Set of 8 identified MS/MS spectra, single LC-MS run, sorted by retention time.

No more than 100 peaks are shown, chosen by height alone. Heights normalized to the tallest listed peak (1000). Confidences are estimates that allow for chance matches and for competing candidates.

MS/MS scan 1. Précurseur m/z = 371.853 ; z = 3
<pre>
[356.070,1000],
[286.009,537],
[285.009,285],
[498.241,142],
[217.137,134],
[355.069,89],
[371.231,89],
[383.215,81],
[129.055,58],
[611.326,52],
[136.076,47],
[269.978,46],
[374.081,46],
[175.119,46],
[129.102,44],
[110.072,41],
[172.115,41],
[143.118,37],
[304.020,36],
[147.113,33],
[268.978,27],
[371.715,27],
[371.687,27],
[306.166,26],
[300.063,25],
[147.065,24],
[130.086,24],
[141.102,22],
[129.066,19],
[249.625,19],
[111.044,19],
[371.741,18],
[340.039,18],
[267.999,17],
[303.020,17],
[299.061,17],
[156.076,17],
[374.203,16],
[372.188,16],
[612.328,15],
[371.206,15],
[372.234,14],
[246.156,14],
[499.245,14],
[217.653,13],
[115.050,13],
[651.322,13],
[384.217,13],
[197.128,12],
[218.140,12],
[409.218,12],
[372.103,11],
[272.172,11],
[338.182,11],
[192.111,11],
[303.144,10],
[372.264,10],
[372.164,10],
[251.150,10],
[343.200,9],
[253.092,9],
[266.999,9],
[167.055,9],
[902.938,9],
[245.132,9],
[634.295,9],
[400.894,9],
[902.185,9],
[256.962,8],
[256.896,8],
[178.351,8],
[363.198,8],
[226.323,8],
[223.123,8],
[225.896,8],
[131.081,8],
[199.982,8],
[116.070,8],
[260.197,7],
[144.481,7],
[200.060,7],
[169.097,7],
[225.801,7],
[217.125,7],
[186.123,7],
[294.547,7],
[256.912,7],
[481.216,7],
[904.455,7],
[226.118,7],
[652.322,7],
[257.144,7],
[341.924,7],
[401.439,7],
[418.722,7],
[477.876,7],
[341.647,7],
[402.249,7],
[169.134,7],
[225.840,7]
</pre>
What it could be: {"YGK(+114.04)GGQAYR": 0.90}
Neutral mass: 1112.537 Da
Peak identities: {"136.08": "Y immonium", "175.12": "y1", "338.18": "y2", "409.22": "y3", "634.30": "y6-NH3", "651.32": "y6", "652.32": "y6 M+1"}

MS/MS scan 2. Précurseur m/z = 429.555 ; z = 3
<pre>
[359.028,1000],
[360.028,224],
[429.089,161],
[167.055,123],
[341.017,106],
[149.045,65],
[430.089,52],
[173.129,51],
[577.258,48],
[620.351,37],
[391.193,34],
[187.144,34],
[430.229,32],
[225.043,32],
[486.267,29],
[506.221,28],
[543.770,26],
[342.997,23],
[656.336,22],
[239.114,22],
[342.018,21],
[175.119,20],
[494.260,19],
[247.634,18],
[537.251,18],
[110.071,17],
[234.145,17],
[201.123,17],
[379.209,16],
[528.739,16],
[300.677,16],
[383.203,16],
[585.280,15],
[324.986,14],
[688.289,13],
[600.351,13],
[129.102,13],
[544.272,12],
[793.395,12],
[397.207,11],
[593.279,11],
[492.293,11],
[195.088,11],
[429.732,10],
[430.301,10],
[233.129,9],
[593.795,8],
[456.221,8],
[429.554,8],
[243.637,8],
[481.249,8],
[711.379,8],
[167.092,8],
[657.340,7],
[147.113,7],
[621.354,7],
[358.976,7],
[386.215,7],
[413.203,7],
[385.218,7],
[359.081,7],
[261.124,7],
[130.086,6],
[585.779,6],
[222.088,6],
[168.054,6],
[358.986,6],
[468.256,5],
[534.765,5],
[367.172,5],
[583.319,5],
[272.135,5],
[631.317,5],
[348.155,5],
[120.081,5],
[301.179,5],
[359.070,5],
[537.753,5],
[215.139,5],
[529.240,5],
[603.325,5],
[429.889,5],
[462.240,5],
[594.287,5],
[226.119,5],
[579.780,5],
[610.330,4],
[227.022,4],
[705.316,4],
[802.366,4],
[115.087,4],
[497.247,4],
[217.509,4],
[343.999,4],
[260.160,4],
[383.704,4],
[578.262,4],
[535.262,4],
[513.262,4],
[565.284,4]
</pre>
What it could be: {"SLSRPDHPYSK": 0.90}
Neutral mass: 1285.643 Da
Peak identities: {"110.07": "H immonium", "129.10": "y1-H2O", "130.09": "y1-NH3", "147.11": "y1", "173.13": "a2", "201.12": "b2", "234.15": "y2", "247.63": "y4++", "260.16": "a3", "397.21": "y3", "413.20": "y7-H2O++", "429.55": "prec+++", "429.89": "prec+++ M+1", "494.26": "y4", "534.77": "y9-H2O++", "535.26": "y9-H2O++ M+1", "543.77": "y9++", "544.27": "y9++ M+1", "631.32": "y5", "656.34": "b6", "657.34": "b6 M+1", "793.40": "b7"}
Probable co-eluting peptide: TLRDPQADSER (3+), giving y1 175.12, b2 215.14, y3 391.19, b4 486.27, y4 506.22, y5 577.26, b5 583.32, y6 705.32, b6 711.38, y7 802.37

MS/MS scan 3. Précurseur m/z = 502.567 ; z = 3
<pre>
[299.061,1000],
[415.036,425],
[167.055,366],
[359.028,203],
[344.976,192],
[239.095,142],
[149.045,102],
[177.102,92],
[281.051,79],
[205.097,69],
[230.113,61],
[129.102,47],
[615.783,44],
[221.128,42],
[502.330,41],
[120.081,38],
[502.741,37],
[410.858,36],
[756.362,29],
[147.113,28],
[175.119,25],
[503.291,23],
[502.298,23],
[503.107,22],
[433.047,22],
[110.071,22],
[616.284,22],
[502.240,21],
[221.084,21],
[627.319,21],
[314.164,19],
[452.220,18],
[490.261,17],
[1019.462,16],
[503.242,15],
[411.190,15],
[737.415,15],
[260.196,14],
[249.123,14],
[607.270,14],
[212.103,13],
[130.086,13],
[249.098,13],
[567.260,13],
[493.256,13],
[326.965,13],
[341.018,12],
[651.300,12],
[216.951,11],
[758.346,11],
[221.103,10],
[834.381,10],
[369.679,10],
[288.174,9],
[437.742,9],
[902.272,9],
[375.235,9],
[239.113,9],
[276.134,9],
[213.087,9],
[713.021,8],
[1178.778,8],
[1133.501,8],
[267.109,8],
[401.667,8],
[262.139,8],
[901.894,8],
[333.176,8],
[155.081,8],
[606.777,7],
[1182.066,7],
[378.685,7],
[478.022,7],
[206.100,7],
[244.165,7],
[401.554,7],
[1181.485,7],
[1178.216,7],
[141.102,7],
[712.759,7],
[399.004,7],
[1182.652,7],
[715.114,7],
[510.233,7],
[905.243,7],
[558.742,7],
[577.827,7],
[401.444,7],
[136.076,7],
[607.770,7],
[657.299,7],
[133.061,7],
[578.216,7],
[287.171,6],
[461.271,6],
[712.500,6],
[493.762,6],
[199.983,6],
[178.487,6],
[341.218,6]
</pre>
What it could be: {"GFAPNGQDEEKADK": 0.90}
Neutral mass: 1504.679 Da
Peak identities: {"120.08": "F immonium", "129.10": "y1-H2O", "130.09": "y1-NH3", "147.11": "y1", "177.10": "a2", "205.10": "b2", "206.10": "b2 M+1", "262.14": "y2", "276.13": "b3", "333.18": "y3", "410.86": "y11+++", "411.19": "y11+++ M+1", "461.27": "y4", "510.23": "y9++", "558.74": "y10-NH3++", "567.26": "y10++", "606.78": "y11-H2O++", "607.27": "y11-NH3++", "607.77": "y11-NH3++ M+1", "615.78": "y11++", "616.28": "y11++ M+1", "651.30": "y12++", "834.38": "y7", "1019.46": "y9", "1133.50": "y10"}

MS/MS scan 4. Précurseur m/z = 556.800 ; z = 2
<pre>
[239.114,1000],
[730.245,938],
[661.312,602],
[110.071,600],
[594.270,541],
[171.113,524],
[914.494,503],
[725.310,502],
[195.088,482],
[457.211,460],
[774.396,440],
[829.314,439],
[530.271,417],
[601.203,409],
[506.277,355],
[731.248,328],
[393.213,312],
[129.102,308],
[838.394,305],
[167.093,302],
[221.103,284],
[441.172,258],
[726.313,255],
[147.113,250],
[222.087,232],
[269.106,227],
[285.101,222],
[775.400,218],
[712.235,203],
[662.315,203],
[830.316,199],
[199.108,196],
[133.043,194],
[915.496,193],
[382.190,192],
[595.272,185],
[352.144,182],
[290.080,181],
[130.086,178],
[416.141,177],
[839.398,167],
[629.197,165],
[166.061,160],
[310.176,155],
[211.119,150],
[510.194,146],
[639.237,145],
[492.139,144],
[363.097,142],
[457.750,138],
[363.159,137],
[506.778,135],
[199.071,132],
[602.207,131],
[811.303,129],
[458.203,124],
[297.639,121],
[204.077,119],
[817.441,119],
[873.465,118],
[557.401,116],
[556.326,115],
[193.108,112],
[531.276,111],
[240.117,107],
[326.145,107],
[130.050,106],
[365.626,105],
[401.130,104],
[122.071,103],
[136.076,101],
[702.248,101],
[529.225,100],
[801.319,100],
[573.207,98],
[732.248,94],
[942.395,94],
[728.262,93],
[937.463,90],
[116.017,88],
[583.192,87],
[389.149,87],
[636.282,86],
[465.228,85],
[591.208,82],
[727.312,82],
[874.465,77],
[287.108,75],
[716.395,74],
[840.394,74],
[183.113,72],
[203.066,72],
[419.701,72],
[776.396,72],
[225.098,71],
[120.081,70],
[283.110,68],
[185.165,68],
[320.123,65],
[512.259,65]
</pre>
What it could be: {"TPPTLNDVQK": 0.90}
Neutral mass: 1111.585 Da
Peak identities: {"129.10": "y1-H2O", "130.09": "y1-NH3", "147.11": "y1", "171.11": "a2", "199.11": "b2", "457.75": "y8++", "506.28": "y9++", "506.78": "y9++ M+1", "716.40": "y6", "817.44": "y7", "914.49": "y8", "915.50": "y8 M+1"}

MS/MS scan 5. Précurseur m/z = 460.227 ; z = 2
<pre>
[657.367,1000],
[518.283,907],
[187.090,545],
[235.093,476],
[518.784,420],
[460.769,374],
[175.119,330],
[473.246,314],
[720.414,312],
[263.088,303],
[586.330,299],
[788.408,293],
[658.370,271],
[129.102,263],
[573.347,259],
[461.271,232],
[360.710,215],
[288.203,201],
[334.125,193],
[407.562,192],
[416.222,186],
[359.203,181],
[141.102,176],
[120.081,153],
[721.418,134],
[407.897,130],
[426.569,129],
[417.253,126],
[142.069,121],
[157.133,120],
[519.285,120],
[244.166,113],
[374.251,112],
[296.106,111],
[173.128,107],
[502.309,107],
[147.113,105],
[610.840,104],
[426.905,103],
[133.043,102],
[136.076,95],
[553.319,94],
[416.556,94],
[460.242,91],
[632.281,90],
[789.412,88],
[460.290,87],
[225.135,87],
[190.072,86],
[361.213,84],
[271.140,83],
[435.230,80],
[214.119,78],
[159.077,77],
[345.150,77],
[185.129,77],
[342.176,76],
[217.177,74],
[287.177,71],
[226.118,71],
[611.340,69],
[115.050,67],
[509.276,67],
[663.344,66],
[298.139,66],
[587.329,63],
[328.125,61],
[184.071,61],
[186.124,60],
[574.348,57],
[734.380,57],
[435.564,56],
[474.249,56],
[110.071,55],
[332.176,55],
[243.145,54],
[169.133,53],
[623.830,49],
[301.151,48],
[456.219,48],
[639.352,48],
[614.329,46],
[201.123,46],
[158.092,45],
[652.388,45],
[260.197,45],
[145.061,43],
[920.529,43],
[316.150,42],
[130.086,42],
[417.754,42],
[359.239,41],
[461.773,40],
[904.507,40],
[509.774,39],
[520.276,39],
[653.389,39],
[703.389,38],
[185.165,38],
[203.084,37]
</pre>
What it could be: {"MMAINPSR": 0.99}
Neutral mass: 918.439 Da
Peak identities: {"158.09": "y1-NH3", "175.12": "y1", "235.09": "a2", "263.09": "b2", "334.13": "b3", "342.18": "y3-NH3", "359.20": "y3", "456.22": "y4-NH3", "473.25": "y4", "474.25": "y4 M+1", "586.33": "y5", "587.33": "y5 M+1", "639.35": "y6-H2O", "657.37": "y6", "658.37": "y6 M+1", "788.41": "y7", "789.41": "y7 M+1"}

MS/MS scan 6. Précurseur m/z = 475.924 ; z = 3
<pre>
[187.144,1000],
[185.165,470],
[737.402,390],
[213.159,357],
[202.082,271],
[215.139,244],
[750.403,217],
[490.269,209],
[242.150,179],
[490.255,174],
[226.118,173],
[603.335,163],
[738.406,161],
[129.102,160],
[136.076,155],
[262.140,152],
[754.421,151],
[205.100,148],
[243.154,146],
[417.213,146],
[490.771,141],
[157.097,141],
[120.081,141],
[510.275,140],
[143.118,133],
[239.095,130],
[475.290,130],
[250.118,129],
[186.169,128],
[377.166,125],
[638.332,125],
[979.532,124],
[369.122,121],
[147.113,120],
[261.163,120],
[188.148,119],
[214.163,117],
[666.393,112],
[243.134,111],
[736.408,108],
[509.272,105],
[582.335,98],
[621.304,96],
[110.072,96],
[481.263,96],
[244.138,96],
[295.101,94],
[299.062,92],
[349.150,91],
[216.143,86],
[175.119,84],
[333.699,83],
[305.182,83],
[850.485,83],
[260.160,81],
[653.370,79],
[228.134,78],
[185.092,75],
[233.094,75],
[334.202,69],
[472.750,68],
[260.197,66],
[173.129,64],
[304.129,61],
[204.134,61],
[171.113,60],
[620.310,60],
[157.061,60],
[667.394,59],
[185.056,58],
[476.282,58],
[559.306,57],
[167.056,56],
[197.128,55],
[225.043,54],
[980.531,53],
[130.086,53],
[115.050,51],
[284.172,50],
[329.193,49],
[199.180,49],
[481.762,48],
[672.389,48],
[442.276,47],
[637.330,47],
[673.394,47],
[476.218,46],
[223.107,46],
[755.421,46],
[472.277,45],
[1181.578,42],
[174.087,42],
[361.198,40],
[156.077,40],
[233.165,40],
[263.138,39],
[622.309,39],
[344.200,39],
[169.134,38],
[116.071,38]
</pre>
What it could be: {"TLTMPQTAGLQHK": 0.99}
Neutral mass: 1424.750 Da
Peak identities: {"110.07": "H immonium", "129.10": "y1-H2O", "130.09": "y1-NH3", "147.11": "y1", "187.14": "a2", "188.15": "a2 M+1", "197.13": "b2-H2O", "215.14": "b2", "216.14": "b2 M+1", "242.15": "internal AGL", "284.17": "y2", "481.26": "y9-H2O++", "481.76": "y9-H2O++ M+1", "490.27": "y9++", "490.77": "y9++ M+1", "582.34": "y5", "653.37": "y6", "736.41": "y7-H2O", "754.42": "y7", "755.42": "y7 M+1", "979.53": "y9", "980.53": "y9 M+1"}
Probable co-eluting peptide: SNFIIDDK (2+), giving b2 202.08, y2 262.14, b3 349.15, y3 377.17, y5 603.34, y6 750.40

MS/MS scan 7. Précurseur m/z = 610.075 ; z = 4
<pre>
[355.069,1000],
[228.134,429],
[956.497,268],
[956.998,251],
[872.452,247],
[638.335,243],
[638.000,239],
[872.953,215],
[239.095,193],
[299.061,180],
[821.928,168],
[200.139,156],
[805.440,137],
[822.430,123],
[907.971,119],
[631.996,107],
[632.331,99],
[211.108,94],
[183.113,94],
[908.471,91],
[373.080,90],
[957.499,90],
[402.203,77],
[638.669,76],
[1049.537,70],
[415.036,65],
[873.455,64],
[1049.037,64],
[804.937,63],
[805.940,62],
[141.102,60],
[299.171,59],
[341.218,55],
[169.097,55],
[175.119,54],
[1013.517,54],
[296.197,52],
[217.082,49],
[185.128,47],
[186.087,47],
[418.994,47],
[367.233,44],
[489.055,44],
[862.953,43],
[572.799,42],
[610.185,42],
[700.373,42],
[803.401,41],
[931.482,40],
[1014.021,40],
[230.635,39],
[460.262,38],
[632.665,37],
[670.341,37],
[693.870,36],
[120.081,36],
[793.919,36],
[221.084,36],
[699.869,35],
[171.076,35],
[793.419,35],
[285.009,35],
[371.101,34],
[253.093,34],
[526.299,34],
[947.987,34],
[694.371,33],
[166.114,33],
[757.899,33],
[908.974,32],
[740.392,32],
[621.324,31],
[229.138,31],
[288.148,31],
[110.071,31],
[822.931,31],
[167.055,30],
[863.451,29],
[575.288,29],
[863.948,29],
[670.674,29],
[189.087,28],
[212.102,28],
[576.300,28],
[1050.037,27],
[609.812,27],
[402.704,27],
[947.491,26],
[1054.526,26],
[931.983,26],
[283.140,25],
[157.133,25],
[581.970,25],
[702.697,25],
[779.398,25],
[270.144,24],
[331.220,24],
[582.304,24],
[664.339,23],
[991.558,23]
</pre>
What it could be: {"LNIANPATGAQK(+114.04)LLDIDDERR": 0.99}
Neutral mass: 2436.271 Da
Peak identities: {"141.10": "internal PA-CO", "157.13": "internal IA-CO", "166.11": "y2++", "169.10": "internal PA", "175.12": "y1", "185.13": "internal IA", "186.09": "internal AN", "200.14": "a2", "211.11": "b2-NH3", "212.10": "internal NP", "228.13": "b2", "229.14": "b2 M+1", "230.64": "y3++", "270.14": "internal PAT", "283.14": "internal ANP", "288.15": "y4++", "299.17": "internal NIA", "331.22": "y2", "341.22": "b3", "402.20": "y6++", "402.70": "y6++ M+1", "460.26": "y3", "526.30": "b5", "572.80": "y9++", "575.29": "y4", "581.97": "y14+++", "582.30": "y14+++ M+1", "638.00": "y16+++", "638.34": "y16+++ M+1", "638.67": "y16+++ M+2", "693.87": "y10++", "694.37": "y10++ M+1", "757.90": "y11++", "793.42": "y12++", "793.92": "y12++ M+1", "803.40": "y6", "821.93": "y13++", "822.43": "y13++ M+1", "822.93": "y13++ M+2", "872.45": "y14++", "872.95": "y14++ M+1", "873.46": "y14++ M+2", "907.97": "y15++", "908.47": "y15++ M+1", "908.97": "y15++ M+2", "947.49": "y16-H2O++", "947.99": "y16-NH3++", "956.50": "y16++", "957.00": "y16++ M+1", "957.50": "y16++ M+2", "1013.52": "y17++", "1014.02": "y17++ M+1", "1049.04": "y18++", "1049.54": "y18++ M+1", "1050.04": "y18++ M+2"}

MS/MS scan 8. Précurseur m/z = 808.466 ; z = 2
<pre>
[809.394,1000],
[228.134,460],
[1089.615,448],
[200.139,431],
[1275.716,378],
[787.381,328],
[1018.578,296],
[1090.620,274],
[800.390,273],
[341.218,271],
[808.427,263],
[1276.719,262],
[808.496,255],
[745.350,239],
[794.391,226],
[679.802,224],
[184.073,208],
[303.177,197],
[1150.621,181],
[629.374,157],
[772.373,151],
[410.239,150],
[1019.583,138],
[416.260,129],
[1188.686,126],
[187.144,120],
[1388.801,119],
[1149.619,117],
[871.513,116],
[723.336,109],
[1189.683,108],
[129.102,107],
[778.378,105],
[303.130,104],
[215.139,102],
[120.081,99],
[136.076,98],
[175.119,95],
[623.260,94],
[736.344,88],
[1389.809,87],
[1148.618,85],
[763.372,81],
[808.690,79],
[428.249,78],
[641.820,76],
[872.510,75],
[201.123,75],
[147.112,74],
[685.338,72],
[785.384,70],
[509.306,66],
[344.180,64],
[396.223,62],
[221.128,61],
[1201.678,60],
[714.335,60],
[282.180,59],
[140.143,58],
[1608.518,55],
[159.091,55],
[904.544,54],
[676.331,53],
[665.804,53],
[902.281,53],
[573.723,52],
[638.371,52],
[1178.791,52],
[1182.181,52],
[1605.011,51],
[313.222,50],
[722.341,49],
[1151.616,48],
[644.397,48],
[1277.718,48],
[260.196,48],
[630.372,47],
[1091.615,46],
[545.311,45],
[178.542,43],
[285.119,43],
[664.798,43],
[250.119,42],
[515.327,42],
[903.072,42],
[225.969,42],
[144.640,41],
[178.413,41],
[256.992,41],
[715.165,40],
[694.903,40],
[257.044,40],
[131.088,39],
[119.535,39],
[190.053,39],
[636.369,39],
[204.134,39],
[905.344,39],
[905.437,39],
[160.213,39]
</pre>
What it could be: {"NLLSVAFK(+114.04)NVIGAR": 0.99}
Neutral mass: 1614.917 Da
Peak identities: {"120.08": "F immonium", "175.12": "y1", "200.14": "a2", "228.13": "b2", "303.18": "y3", "313.22": "a3", "341.22": "b3", "410.24": "b4-H2O", "416.26": "y4", "428.25": "b4", "509.31": "b5-H2O", "515.33": "y5", "545.31": "y9++", "629.37": "y6", "630.37": "y6 M+1", "694.90": "y12++", "871.51": "y7", "872.51": "y7 M+1", "1018.58": "y8", "1019.58": "y8 M+1", "1089.62": "y9", "1090.62": "y9 M+1", "1091.62": "y9 M+2", "1188.69": "y10", "1189.68": "y10 M+1", "1275.72": "y11", "1276.72": "y11 M+1", "1277.72": "y11 M+2", "1388.80": "y12", "1389.81": "y12 M+1"}

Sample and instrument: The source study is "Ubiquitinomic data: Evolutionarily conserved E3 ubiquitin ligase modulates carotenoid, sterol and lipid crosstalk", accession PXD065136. Sample source (organism): Phaffia rhodozyma. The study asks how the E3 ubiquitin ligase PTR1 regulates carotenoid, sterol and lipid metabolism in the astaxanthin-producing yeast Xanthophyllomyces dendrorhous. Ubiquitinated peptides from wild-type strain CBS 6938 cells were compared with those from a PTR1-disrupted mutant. Enzyme: trypsin. Instrument: Q Exactive HF-X; fragmentation: HCD.